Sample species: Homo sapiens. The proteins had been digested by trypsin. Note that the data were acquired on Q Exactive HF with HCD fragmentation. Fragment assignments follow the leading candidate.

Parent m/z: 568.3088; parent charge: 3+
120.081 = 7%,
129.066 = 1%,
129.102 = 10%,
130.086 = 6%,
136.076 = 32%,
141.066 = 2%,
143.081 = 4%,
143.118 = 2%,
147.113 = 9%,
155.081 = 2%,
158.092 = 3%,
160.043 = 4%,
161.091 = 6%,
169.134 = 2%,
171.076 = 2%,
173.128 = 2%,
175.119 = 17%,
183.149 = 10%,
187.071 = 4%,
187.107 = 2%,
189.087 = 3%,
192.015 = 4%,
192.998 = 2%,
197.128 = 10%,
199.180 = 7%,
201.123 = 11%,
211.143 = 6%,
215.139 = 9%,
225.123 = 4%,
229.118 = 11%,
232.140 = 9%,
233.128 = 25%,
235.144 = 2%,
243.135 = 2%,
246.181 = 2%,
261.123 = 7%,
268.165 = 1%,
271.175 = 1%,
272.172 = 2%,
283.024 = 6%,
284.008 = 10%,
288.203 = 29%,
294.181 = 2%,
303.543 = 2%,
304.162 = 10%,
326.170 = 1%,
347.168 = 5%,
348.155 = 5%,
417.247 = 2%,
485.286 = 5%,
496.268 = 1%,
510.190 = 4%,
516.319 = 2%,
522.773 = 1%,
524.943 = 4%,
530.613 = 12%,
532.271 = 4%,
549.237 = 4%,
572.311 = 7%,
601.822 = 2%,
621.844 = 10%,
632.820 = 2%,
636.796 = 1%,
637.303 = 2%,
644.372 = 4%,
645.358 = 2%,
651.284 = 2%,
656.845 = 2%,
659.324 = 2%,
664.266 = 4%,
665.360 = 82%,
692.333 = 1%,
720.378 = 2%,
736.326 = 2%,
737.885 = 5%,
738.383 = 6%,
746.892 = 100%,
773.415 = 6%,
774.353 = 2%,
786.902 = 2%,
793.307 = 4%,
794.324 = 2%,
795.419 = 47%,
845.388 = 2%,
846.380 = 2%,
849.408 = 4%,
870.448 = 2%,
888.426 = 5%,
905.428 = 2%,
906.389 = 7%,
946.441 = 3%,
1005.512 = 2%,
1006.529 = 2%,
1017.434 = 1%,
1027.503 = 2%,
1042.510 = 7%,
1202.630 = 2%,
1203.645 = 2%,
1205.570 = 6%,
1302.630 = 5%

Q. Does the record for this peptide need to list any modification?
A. Yes, the peptide is modified: deamidation on N8.

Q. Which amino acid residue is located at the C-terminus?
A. Arginine [R].

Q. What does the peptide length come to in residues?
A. Number of residues: 14.

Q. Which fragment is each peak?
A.
y1 +R: 175.12
y2 +I: 288.20
y3 +E: 417.25
y4 +V: 516.32
y5 +Q: 644.37
y6 +E: 773.42
y8++ +RN(+0.98): 522.77
y9++ +V: 572.31
y10++ +V: 621.84
y11++ +S: 665.36
y12++ +Y: 746.89
y13++ +P: 795.42
y13+++: 530.61
b2 +LP: 211.14
y1-NH3: 158.09
y2-NH3: 271.18
y11-NH3++: 656.85
y12-H2O++: 737.89
y12-NH3++: 738.38
y13-NH3++: 786.90
a2: 183.15
int(SV): 187.11
int(VE-CO): 201.12
int(EI-CO): 215.14
int(EI-H2O): 225.12
int(VE): 229.12
int(PY-CO): 233.13
int(EI): 243.14
int(PY): 261.12
int(PYS): 348.16
Imm-Y: 136.08

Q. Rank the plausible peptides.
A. {"LPYSVVRN(+0.98)EQVEIR": 0.95}